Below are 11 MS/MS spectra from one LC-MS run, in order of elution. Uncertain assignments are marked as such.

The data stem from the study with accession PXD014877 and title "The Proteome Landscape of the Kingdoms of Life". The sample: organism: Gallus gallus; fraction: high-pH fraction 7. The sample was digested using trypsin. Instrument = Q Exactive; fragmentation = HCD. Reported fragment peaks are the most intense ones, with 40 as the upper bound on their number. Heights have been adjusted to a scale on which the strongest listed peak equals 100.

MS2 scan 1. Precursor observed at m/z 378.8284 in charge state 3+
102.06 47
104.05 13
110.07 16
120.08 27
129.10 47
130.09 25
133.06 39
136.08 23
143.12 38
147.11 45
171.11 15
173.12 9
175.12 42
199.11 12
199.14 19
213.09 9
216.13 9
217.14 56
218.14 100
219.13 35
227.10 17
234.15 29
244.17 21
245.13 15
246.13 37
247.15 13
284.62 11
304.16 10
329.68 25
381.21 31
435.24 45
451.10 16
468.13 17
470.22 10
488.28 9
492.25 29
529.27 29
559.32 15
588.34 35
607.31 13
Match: NC(+57.02)HDPEFSK isolated at M+1
Estimated confidence: secure, 99%
Theoretical neutral mass: 1132.4608 Da | Explained intensity: 31% | Protein match: Copine-3 (CPNE1, A0A8V0ZZN9) | Observed mass: 1133.463 Da (M+1 peak) | Stretches of unproven order: N1-D4, P5-E6
Explained peaks: 147.11 [y1 +K], 234.15 [y2 +S], 381.21 [y3 +F], 607.31 [y5 +PE], 304.16 [y5 2+], 129.10 [y1-H2O], 130.09 [y1-NH3], 216.13 [y2-H2O], 492.25 [y4-H2O], 102.06 [Imm-E], 110.07 [Imm-H], 120.08 [Imm-F]

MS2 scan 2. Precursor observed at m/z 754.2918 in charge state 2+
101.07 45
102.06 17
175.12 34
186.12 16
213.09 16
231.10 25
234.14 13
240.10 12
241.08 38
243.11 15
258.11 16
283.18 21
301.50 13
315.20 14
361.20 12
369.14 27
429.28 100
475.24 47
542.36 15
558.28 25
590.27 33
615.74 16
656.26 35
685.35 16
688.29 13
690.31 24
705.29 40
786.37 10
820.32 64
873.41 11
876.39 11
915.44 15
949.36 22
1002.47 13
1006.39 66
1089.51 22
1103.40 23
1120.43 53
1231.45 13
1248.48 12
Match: EEQNGEDDDGGWR isolated at M+1
Estimated confidence: secure, 99%
Theoretical neutral mass: 1505.5655 Da | Explained intensity: 61% | Observed mass: 1506.569 Da (M+1 peak) | Stretches of unproven order: none
Explained peaks: 175.12 [y1 +R], 361.20 [y2 +W], 475.24 [y4 +GG], 590.27 [y5 +D], 705.29 [y6 +D], 820.32 [y7 +D], 949.36 [y8 +E], 1006.39 [y9 +G], 1120.43 [y10 +N], 1248.48 [y11 +Q], 1103.40 [y10-NH3], 1231.45 [y11-NH3], 615.74 [y11-H2O 2+], 241.08 [b2-H2O], 369.14 [b3-H2O], 102.06 [a1], 231.10 [a2], 240.10 [int. EQ-H2O], 243.11 [int. QN], 258.11 [int. EQ], 101.07 [Imm-Q]

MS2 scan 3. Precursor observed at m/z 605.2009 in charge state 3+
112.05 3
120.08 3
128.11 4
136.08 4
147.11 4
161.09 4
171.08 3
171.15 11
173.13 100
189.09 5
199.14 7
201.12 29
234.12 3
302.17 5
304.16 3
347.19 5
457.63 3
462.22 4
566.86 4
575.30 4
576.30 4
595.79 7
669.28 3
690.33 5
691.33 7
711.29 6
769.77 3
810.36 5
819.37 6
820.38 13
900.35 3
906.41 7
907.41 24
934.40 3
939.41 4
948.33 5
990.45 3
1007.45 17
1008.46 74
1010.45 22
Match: DC(+57.02)DLQEDAC(+57.02)YNC(+57.02)GR with a calcium ion in place of two protons (+37.947 Da); the site is not settled
Estimated confidence: uncertain, 40%
Observed mass: 1812.581 Da
Explained peaks: 669.28 [y5], 900.35 [y7 +AC(+57.02)], 769.77 [y12 2+], 566.86 [y13 3+ +C(+57.02)], 136.08 [Imm-Y]

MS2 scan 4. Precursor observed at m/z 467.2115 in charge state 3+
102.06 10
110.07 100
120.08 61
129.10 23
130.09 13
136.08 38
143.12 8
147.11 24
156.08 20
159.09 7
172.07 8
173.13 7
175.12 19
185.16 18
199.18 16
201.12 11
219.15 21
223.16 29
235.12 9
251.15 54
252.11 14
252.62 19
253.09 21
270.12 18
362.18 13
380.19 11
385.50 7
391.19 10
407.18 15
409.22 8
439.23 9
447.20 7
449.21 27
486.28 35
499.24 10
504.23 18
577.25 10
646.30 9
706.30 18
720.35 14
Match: FVHDFYSPHNH
Estimated confidence: secure, 99%
Theoretical neutral mass: 1398.6105 Da | Explained intensity: 47% | Protein match: Poly(ADP-ribose) polymerase family member 12 (PARP12, A0A8V0YBW0) | Observed mass: 1398.613 Da | Stretches of unproven order: F1-V2, H3-D4, Y6-S7
Explained peaks: 156.08 [y1 +H], 270.12 [y2 +N], 407.18 [y3 +H], 504.23 [y4 +P], 252.62 [y4 2+], 577.25 [y9 2+], 499.24 [b4], 646.30 [b5 +F], 252.11 [y2-H2O], 253.09 [y2-NH3], 219.15 [a2], 110.07 [Imm-H], 120.08 [Imm-F], 136.08 [Imm-Y]

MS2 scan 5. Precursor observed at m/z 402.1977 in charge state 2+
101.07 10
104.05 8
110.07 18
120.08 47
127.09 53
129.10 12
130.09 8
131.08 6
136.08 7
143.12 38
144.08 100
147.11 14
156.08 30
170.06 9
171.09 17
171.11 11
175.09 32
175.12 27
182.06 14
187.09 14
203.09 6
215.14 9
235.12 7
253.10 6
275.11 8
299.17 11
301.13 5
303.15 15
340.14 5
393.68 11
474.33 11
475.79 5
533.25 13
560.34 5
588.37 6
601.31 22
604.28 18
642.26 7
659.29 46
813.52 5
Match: AMGLQFH
Estimated confidence: outside chance, 25%
Observed mass: 802.381 Da
Explained peaks: 156.08 [y1 +H], 303.15 [y2 +F], 601.31 [y5 +GLQ], 203.09 [b2 +AM], 175.09 [a2], 393.68 [p-NH3 2+], 299.17 [int. GLQ], 101.07 [Imm-Q], 104.05 [Imm-M], 110.07 [Imm-H], 120.08 [Imm-F]

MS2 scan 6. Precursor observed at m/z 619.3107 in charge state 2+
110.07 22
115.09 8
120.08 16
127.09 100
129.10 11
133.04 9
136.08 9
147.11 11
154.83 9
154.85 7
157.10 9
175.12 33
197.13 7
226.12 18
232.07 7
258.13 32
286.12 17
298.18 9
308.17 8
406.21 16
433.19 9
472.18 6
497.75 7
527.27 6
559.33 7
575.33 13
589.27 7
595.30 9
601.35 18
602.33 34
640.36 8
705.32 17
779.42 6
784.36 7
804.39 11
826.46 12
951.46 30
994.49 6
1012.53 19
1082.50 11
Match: VGSPIHLHC(+57.02)AF
Estimated confidence: favoured, 65%
Observed mass: 1236.607 Da
Explained peaks: 784.36 [y6], 994.49 [y8 +PI], 497.75 [y8 2+], 157.10 [b2 +VG], 226.12 [b3-H2O], 129.10 [a2], 110.07 [Imm-H], 120.08 [Imm-F], 133.04 [Imm-C(cam)]

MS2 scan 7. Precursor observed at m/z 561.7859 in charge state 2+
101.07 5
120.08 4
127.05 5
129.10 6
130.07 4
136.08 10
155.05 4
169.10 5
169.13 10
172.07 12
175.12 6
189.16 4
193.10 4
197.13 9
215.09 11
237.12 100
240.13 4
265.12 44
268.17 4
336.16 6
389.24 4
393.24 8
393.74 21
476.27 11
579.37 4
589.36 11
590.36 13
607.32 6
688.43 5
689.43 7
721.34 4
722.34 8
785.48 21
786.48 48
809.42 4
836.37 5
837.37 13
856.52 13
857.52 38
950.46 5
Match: unassigned
Observed mass: 1121.557 Da

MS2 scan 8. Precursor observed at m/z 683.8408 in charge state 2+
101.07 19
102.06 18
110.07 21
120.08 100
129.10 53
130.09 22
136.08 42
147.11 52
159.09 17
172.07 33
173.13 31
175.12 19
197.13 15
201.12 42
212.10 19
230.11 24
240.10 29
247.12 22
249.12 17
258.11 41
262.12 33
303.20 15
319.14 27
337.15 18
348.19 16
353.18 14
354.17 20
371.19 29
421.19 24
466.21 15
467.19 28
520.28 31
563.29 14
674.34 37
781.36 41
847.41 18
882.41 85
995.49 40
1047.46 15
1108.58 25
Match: QELLTSMMEGVK isolated at M+1
Estimated confidence: secure, 99%
Theoretical neutral mass: 1364.6680 Da | Explained intensity: 49% | Protein match: Telomere length regulation protein TEL2 homolog (TELO2, A0A8V0Z0P5) | Observed mass: 1365.667 Da (M+1 peak) | Stretches of unproven order: Q1-E2, S6-M7, M8-E9, G10-V11
Explained peaks: 147.11 [y1 +K], 303.20 [y3 +GV], 563.29 [y5 +ME], 781.36 [y7 +SM], 882.41 [y8 +T], 995.49 [y9 +L], 1108.58 [y10 +L], 258.11 [b2 +QE], 371.19 [b3 +L], 129.10 [y1-H2O], 130.09 [y1-NH3], 240.10 [b2-H2O], 353.18 [b3-H2O], 354.17 [b3-NH3], 101.07 [a1], 230.11 [a2], 674.34 [p-H2O 2+], 102.06 [Imm-E]

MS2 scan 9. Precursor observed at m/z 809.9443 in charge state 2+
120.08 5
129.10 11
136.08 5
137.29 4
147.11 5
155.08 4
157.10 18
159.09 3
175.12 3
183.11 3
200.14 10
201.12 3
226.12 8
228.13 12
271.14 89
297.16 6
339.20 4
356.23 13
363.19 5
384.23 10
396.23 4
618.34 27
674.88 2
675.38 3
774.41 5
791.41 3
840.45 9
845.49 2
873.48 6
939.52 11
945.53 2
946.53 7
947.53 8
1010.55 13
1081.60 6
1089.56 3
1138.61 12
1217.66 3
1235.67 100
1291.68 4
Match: GVNLPGAAVD(-18.01)LPAVSEK
Estimated confidence: favoured, 80%
Observed mass: 1617.874 Da
Explained peaks: 147.11 [y1 +K], 363.19 [y3 +SE], 840.45 [y8], 939.52 [y9 +V], 1010.55 [y10 +A], 1081.60 [y11 +A], 1138.61 [y12 +G], 1235.67 [y13 +P], 618.34 [y13 2+], 674.88 [y14 2+ +L], 157.10 [b2 +GV], 271.14 [b3 +N], 384.23 [b4 +L], 1217.66 [y13-H2O], 129.10 [a2], 356.23 [a4], 155.08 [int. PG], 200.14 [int. NL-CO], 226.12 [int. PGA], 228.13 [int. NL], 297.16 [int. PGAA], 339.20 [int. LPGA], 675.38 [y14 2+ 13C]

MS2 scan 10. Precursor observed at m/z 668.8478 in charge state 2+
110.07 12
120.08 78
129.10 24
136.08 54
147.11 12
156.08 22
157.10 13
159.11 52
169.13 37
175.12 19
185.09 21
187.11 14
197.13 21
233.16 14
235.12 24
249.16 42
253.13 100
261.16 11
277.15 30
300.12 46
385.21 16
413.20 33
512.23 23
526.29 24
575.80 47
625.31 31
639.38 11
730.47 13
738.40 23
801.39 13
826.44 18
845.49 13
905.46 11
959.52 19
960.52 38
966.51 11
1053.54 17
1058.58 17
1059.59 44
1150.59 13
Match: SVPSDLLLC(+57.02)VPH
Estimated confidence: secure, 99%
Theoretical neutral mass: 1335.6857 Da | Explained intensity: 47% | Observed mass: 1335.681 Da | Stretches of unproven order: S1-V2, D5-L6, C9-V10
Explained peaks: 156.08 [y1 +H], 253.13 [y2 +P], 512.23 [y4 +C(+57.02)V], 625.31 [y5 +L], 738.40 [y6 +L], 966.51 [y8 +DL], 1053.54 [y9 +S], 1150.59 [y10 +P], 575.80 [y10 2+], 187.11 [b2 +SV], 235.12 [y2-H2O], 159.11 [a2], 300.12 [int. PSD], 413.20 [int. PSDL], 526.29 [int. PSDLL], 639.38 [int. PSDLLL], 110.07 [Imm-H]

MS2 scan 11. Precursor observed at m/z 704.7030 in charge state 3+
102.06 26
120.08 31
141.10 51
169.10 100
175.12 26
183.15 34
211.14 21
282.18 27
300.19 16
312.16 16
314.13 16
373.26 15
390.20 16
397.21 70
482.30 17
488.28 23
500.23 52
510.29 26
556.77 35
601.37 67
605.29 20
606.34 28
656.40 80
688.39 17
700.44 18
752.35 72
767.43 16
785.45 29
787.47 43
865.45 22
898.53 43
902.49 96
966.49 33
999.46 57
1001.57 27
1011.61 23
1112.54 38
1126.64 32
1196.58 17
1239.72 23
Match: QHQLVVPITETIFEDVSR isolated at M+1
Estimated confidence: uncertain, 45%
Other contenders: QHQ(+0.98)LVVPITETIFEDVSR [uncertain, 40%]
Protein match: Piezo type mechanosensitive ion channel component 1 (Er blood group) (PIEZO1, A0A8V0XUA2) | Observed mass: 2111.087 Da (M+1 peak)
Explained peaks, assuming the first: 175.12 [y1 +R], 605.29 [y5], 752.35 [y6 +F], 865.45 [y7 +I], 966.49 [y8 +T], 1196.58 [y10 +TE], 606.34 [b5], 688.39 [b6-NH3], 898.53 [b8-NH3], 390.20 [int. IFE], 102.06 [Imm-E], 120.08 [Imm-F]